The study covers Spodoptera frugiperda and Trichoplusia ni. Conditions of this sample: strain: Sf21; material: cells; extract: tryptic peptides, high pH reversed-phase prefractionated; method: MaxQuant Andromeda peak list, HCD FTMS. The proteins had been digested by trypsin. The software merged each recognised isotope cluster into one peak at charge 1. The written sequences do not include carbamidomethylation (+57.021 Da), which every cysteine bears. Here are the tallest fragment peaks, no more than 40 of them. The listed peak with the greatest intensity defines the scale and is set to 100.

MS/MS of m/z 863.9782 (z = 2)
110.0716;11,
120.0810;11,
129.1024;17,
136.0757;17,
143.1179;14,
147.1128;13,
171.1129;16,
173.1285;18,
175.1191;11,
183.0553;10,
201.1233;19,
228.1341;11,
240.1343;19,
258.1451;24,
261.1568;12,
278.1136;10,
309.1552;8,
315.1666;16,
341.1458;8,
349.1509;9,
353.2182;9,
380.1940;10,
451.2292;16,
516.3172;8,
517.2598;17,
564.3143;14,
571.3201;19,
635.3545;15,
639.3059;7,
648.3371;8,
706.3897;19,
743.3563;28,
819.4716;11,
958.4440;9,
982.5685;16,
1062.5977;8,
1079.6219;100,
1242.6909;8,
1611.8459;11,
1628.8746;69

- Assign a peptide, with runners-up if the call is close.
  AVSLNYPPNAALAALNK
Match probability: 0.99
Next best: none

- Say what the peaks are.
  129.1024 -> y1-H2O, 136.0757 -> imm Y, 143.1179 -> a2, 147.1128 -> y1, 171.1129 -> b2, 173.1285 -> int(SL-CO), 201.1233 -> int(SL), 228.1341 -> int(LN), 240.1343 -> b3-H2O, 258.1451 -> b3, 261.1568 -> y2, 278.1136 -> int(NY), 309.1552 -> int(PPN), 315.1666 -> int(SLN), 353.2182 -> b4-H2O, 380.1940 -> int(PPNA), 451.2292 -> int(PPNAA), 516.3172 -> y5, 564.3143 -> int(PPNAAL), 648.3371 -> b6, 982.5685 -> y10, 1062.5977 -> y11-NH3, 1079.6219 -> y11, 1242.6909 -> y12

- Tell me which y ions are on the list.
  y1, y2, y5, y10, y11 and y12.

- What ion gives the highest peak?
  The peak at m/z 1079.6219 belongs to y11, i.e. the last 11 residues (PPNAALAALNK), charge 1+.

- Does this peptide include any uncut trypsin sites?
  The peptide contains none.

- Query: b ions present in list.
  b2, b3 and b6.